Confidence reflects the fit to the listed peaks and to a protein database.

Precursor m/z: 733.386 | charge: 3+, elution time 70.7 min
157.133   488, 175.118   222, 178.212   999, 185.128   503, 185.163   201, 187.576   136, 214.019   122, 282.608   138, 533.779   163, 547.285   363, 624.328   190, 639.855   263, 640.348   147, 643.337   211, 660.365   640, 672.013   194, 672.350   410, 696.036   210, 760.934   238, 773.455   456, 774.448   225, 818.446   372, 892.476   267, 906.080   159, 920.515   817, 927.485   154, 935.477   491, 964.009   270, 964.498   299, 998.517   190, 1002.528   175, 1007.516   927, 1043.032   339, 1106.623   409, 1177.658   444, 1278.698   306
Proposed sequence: LASGSFDK[+114.0429]TASVFLLEKDR (confidence 99%)
Modified residues: a diglycine remnant of ubiquitin on K8; Calculated mass: 2197.1379 Da; Backbone bonds with an ion: 14 of 18; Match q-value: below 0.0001; Species: Homo sapiens; Order not fixed by the main ion series: S5-F6, S11-V12, E16-D18
Explained peaks: y1 +R (175.12), y4 +EKD (547.29), y5 +L (660.37), y6 +L (773.46), y7 +F (920.52), y9 +SV (1106.62), y10 +A (1177.66), y11 +T (1278.70), y11++ (639.86), y12++ +K[+114.0429] (760.93), y13++ +D (818.45), y15++ +SF (935.48), y16++ +G (964.01), y17++ +S (1007.52), y17+++ (672.01), y18++ +A (1043.03), b2 +LA (185.13), y5-NH3 (643.34), y17-H2O++ (998.52), a2 (157.13), y17+++ M+1 (672.35)

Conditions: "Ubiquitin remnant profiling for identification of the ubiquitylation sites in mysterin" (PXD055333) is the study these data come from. Species: Homo sapiens. Experimental condition: strain: HEK293T; material: cells; genotype: mysterin wild type overexpression; extract: K-ε-GG ubiquitin remnant peptide enrichment. Proteolysis: trypsin. Acquired on Orbitrap Fusion Lumos with HCD.